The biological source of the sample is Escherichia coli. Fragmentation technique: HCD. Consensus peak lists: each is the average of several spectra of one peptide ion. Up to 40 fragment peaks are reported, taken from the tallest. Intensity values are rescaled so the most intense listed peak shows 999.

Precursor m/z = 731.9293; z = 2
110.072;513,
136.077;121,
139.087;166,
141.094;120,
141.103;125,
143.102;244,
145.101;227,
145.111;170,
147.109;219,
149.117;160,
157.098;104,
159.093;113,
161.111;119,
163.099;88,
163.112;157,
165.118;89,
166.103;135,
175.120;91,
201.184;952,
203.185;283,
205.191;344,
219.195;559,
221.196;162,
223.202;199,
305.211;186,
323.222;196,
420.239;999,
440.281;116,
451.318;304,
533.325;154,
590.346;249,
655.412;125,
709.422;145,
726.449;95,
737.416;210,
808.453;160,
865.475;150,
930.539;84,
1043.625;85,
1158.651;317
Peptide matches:
1. [iTRAQ8plex]-DLGFAGFK[iTRAQ8plex] (0.99)
Chemical formula: C55[13C]14H107N15[15N]2O17
Calculated mass: 1461.8441 Da
Explained intensity: 33%
Species: Escherichia coli
Order not shown by the fragments: none
Annotated peaks: 305.211 -> tag ion, 420.239 -> b1, 451.318 -> y1, 533.325 -> b2, 590.346 -> b3, 655.412 -> y3, 709.422 -> y4-NH3, 726.449 -> y4, 737.416 -> b4, 808.453 -> b5, 865.475 -> b6, 930.539 -> y6, 1043.625 -> y7